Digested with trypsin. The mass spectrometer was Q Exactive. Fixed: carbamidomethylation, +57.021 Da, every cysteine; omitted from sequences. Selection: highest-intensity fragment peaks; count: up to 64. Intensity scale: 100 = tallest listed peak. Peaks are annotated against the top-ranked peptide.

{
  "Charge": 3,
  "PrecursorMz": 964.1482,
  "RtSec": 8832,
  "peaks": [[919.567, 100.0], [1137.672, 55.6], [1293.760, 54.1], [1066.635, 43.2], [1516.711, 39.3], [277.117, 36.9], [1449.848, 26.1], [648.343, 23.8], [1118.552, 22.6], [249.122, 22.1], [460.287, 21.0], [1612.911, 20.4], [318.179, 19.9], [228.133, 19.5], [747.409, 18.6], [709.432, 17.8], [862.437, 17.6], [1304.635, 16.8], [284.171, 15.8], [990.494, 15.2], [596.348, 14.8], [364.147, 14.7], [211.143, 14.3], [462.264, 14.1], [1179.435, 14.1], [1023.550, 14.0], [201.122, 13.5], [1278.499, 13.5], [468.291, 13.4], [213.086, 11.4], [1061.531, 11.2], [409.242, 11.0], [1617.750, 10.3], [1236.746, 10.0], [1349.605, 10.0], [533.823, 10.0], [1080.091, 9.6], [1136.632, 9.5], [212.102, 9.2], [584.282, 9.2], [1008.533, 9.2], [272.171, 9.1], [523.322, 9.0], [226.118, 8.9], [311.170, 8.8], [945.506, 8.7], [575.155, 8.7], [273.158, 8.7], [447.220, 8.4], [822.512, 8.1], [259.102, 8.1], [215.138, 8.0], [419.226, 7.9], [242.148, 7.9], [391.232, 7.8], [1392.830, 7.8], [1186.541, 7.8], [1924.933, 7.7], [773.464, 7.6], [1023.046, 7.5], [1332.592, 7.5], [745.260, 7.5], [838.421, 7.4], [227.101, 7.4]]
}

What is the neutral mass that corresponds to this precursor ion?
A neutral mass of 2889.423 Da follows from (m/z − 1.00728) × 3.

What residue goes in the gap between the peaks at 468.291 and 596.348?
The difference is 128.057, which corresponds to glutamine (Q), residue mass 128.059.

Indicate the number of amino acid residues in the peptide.
The peptide has 28 residues.

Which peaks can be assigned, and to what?
  284.171 y2 +HK
  468.291 y4 +AL
  596.348 y5 +Q
  709.432 y6 +L
  822.512 y7 +L
  919.567 y8 +P
  460.287 y8++
  1066.635 y9 +F
  533.823 y9++
  1137.672 y10 +A
  1236.746 y11 +V
  1293.760 y12 +G
  1392.830 y13 +V
  1449.848 y14 +G
  1612.911 y15 +Y
  318.179 b3 +AVF
  447.220 b4 +E
  1179.435 b12
  1278.499 b13 +V
  419.226 a4
  211.143 int. PL
  228.133 int. GVA
  242.148 int. LQ
  249.122 int. FE-CO
  277.117 int. FE
  364.147 int. FES
  523.322 int. PLLQA

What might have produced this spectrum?
AVFESADDDGGDVYGVGVAFPLLQALHK [very high]

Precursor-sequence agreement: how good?
Compared with the calculated m/z (964.1468), the error amounts to +1.5 ppm.

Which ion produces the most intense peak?
You are looking at y8 at m/z 919.567, which corresponds to the last 8 residues (PLLQALHK), charge 1+.